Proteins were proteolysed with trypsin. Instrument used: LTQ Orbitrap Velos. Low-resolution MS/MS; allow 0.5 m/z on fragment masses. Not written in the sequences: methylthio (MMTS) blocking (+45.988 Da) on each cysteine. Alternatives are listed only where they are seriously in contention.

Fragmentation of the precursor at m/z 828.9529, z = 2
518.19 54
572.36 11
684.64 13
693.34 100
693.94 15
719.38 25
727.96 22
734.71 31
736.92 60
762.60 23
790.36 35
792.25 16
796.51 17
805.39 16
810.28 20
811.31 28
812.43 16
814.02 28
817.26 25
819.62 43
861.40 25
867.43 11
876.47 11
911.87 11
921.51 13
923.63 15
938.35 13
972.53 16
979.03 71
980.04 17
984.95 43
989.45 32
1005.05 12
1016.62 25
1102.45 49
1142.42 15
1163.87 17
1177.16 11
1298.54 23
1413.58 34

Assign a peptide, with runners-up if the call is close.
ALSPSVLQAAFNVDPK
Match confidence: confident
Lower-ranked matches: nothing close

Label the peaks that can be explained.
572.36: y5, 693.34: y13²⁺, 719.38: y6, 727.96: y14-H2O²⁺, 736.92: y14²⁺, 790.36: y7, 796.51: b8, 819.62: precursor-H2O²⁺, 861.40: y8, 867.43: b9, 921.51: b10-NH3, 938.35: b10, 972.53: y9-NH3, 989.45: y9, 1102.45: y10, 1298.54: b13, 1413.58: b14

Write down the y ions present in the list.
y5, y6, y7, y8, y9, y10, y13 and y14.

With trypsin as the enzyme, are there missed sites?
None present.

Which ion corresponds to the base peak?
At m/z 693.34: y13²⁺, corresponding to the last 13 residues (PSVLQAAFNVDPK), charge 2+.

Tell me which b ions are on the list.
b8, b9, b10, b13 and b14.